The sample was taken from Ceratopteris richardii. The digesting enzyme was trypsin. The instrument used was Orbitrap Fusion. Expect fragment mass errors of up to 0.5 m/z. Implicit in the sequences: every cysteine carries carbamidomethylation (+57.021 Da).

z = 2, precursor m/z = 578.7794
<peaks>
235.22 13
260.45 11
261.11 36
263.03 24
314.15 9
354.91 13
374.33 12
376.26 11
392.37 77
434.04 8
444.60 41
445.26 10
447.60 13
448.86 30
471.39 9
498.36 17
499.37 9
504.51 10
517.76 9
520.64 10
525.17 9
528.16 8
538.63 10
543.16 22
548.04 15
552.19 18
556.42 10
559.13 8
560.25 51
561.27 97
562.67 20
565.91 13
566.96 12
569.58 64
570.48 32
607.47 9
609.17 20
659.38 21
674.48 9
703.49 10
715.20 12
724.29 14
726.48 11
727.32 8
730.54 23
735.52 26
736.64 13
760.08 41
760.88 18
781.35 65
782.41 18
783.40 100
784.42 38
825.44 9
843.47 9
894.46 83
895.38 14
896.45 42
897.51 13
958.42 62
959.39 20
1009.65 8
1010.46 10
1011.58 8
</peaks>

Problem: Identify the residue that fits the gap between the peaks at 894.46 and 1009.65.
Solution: Delta = 115.19; match: aspartate (D) (residue mass 115.03).

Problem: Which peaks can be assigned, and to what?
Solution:
ion	m/z
a2	235.22
b2	263.03
b3	376.26
b5	548.04
precursor-H2O^2	569.58
y5	609.17
y6	724.29
y7	781.35
y7 M+1	782.41
y8	894.46
y8 M+1	895.38
y9	1009.65
b9	1010.46

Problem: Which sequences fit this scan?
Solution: FDLGDADYLK
Conf.: 0.99
Other possibilities: none

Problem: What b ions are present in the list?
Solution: b2, b3, b5 and b9.

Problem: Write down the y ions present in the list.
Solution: y5, y6, y7, y8 and y9.